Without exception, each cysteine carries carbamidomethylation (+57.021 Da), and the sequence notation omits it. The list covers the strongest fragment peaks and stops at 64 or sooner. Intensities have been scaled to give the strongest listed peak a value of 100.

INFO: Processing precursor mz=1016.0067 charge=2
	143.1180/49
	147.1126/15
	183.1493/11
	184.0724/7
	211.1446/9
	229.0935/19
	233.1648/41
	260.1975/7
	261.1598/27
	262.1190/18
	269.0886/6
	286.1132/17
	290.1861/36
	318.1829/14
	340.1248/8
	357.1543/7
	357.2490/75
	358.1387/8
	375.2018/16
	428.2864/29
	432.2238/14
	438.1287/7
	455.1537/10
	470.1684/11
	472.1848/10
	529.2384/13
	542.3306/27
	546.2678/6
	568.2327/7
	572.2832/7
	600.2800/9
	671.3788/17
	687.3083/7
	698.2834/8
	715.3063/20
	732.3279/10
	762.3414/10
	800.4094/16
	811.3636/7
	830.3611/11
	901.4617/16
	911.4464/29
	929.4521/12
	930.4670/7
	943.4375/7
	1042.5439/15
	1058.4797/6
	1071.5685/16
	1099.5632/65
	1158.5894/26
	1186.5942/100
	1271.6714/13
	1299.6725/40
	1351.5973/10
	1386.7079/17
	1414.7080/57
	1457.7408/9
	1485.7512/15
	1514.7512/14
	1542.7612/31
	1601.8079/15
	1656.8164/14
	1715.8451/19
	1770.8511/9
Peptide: IFNNGADLSGIT[Formyl]EENAPLK, 0.85
Elemental formula: C88H139N23O32
Theoretical neutral mass: 2029.9956 Da
Precursor error: +1.6 ppm
Cleavages seen: 17 of 18
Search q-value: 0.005
Neutral mass: 2029.999 Da
Residues whose order the peaks leave open: I1-F2
Peak labels:
y1	147.1126
internal-PL-CO	183.1493
internal-PL	211.1446
internal-NN	229.0935
a2	233.1648
y2	260.1975
b2	261.1598
internal-FN	262.1190
internal-NNG	286.1132
internal-NNGA	357.1543
y3	357.2490
internal-NGAD	358.1387
b3	375.2018
y4	428.2864
b5-NH3	529.2384
y5	542.3306
b5	546.2678
b6-NH3	600.2800
y6	671.3788
b7-NH3	715.3063
b7	732.3279
y7	800.4094
y8-H2O	911.4464
y8	929.4521
y9	1042.5439
y10	1099.5632
y11	1186.5942
y12	1299.6725
y13	1414.7080
y14	1485.7512
y15	1542.7612
y16	1656.8164
y17	1770.8511

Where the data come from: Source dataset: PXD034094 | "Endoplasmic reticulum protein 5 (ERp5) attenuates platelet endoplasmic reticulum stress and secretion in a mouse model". Organism: Mus musculus. Washed mouse platelets stimulated with thrombin (0.5 U/ml, 5 min); releasate and pellet lysed in SDC, reduced, alkylated, trypsin-digested, StageTip cleanup; nanoLC C18 50 cm, 70 min gradient, Orbitrap DDA top-20 HCD. Proteolysis: trypsin. Instrument = Q Exactive HF; fragmentation = HCD.